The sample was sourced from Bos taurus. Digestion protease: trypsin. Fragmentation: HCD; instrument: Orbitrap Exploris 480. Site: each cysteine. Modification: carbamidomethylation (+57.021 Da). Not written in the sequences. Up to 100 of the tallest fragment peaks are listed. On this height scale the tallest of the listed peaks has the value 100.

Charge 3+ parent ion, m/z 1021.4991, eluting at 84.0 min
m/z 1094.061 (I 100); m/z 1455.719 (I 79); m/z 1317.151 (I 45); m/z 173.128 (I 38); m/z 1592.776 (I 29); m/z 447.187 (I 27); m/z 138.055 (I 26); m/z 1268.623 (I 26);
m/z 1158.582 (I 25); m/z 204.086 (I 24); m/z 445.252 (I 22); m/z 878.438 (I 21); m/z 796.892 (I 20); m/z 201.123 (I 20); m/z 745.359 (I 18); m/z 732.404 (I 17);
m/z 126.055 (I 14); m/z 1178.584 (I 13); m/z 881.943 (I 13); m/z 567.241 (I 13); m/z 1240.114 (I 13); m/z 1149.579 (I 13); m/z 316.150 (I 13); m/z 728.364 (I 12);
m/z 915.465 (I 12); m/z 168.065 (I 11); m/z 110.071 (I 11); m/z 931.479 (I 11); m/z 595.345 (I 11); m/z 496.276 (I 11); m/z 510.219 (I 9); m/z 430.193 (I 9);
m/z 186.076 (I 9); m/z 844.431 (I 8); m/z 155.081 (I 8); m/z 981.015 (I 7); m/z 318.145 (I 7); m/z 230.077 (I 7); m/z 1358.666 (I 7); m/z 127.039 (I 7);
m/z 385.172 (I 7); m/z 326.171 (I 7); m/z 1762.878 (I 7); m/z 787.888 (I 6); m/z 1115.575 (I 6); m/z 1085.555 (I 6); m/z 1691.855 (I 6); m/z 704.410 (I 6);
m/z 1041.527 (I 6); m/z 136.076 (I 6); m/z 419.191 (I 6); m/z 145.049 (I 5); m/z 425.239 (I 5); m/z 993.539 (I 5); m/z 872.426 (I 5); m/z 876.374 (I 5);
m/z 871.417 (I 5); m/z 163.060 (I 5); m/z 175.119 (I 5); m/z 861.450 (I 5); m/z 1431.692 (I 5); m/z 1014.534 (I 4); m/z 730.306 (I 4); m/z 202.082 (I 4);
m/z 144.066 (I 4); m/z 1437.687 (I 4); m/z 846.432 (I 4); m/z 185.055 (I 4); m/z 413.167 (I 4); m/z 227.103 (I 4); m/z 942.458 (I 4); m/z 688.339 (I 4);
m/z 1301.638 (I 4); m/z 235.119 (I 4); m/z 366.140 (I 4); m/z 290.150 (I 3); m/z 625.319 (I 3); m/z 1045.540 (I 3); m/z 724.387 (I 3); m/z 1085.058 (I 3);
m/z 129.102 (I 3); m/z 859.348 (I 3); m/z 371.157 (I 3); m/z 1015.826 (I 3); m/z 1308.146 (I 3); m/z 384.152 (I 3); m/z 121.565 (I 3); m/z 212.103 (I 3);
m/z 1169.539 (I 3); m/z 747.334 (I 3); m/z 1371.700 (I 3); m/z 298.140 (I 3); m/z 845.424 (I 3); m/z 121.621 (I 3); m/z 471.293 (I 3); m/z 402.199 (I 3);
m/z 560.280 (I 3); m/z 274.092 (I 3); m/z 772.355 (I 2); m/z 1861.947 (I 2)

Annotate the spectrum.
1094.061 -> y23++ | 1455.719 -> y16 | 1317.151 -> y27++ | 173.128 -> a2 | 1592.776 -> y17 | 447.187 -> internal-PGYE | 1268.623 -> y26++ | 1158.582 -> y24++ | 445.252 -> y4 | 796.892 -> y17++ | 201.123 -> b2 | 745.359 -> y8 | 881.943 -> y19++ | 567.241 -> b6-NH3 | 1240.114 -> y25++ | 1149.579 -> y24-H2O++ | 316.150 -> b3 | 728.364 -> y16++ | 915.465 -> y10 | 110.071 -> imm H | 931.479 -> y20++ | 595.345 -> internal-PEVVAV | 496.276 -> internal-PEVVA | 510.219 -> b5-NH3 | 430.193 -> b4 | 844.431 -> y9 | 155.081 -> internal-PG | 981.015 -> y21++ | 318.145 -> internal-PGY | 230.077 -> internal-DN | 1358.666 -> y15 | 326.171 -> internal-PEV | 1762.878 -> y19 | 787.888 -> y17-H2O++ | 1115.575 -> y12 | 1085.555 -> y23-NH3++ | 1691.855 -> y18 | 136.076 -> imm Y | 425.239 -> internal-PEVV | 872.426 -> b17-H2O++ | 876.374 -> b8 | 175.119 -> y1 | 1431.692 -> y29++ | 1014.534 -> y11 | 730.306 -> b7-NH3 | 202.082 -> internal-DN-CO | 846.432 -> y18++ | 413.167 -> b4-NH3 | 227.103 -> internal-EP | 688.339 -> y7 | 1301.638 -> y14 | 235.119 -> internal-HP | 1045.540 -> y22++ | 1085.058 -> y23-H2O++ | 859.348 -> b8-NH3 | 1015.826 -> p-NH3+++ | 1308.146 -> y27-H2O++ | 384.152 -> internal-DNPG | 212.103 -> internal-NP | 747.334 -> b7 | 298.140 -> b3-H2O | 402.199 -> a4 | 560.280 -> y5 | 1861.947 -> y20

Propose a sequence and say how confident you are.
SIDNPGYEPEVVAVHPGGETVAVGGADGNVR (0.99)

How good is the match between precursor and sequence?
Theory gives m/z 1021.4986; the error is then +0.4 ppm.

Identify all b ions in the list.
b2, b3, b4, b7 and b8.

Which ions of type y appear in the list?
y1, y4, y5, y7, y8, y9, y10, y11, y12, y14, y15, y16, y17, y18, y19, y20, y21, y22, y23, y24, y25, y26, y27 and y29.